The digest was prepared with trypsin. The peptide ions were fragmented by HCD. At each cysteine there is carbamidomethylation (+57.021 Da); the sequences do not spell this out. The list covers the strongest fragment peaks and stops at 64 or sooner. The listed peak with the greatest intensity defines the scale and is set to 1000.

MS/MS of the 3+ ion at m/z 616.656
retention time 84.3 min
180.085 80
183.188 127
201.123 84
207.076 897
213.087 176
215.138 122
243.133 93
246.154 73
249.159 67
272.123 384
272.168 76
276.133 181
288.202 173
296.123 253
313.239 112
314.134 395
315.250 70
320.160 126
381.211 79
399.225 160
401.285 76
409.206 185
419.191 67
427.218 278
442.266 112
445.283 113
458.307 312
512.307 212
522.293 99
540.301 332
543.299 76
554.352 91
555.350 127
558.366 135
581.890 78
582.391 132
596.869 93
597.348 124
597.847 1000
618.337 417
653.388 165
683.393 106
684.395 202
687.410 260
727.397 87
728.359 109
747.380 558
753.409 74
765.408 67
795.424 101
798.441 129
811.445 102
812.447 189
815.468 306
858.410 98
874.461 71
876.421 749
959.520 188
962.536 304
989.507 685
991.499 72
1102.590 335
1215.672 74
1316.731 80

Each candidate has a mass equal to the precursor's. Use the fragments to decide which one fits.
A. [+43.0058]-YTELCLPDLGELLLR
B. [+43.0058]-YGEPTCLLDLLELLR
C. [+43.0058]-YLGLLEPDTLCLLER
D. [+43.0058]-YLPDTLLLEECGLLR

[+43.0058]-YLPDTLLLEECGLLR, listed as D. b and y ions matched to peaks: 3 for A, 3 for B, 2 for C and 12 for D.

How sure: 99%
Labelled peaks: 207.076 = b(1), 288.202 = y(2), 296.123 = internal-PDT-18, 314.134 = internal-PDT, 320.160 = b(2), 401.285 = y(3), 427.218 = internal-LPDT, 458.307 = y(4), 540.301 = internal-PDTLL, 618.337 = y(5), 653.388 = internal-PDTLLL, 728.359 = b(6)-18, 747.380 = y(6), 812.447 = y(14)-18^2+, 858.410 = y(7)-18, 876.421 = y(7), 989.507 = y(8), 1102.590 = y(9), 1215.672 = y(10), 1316.731 = y(11)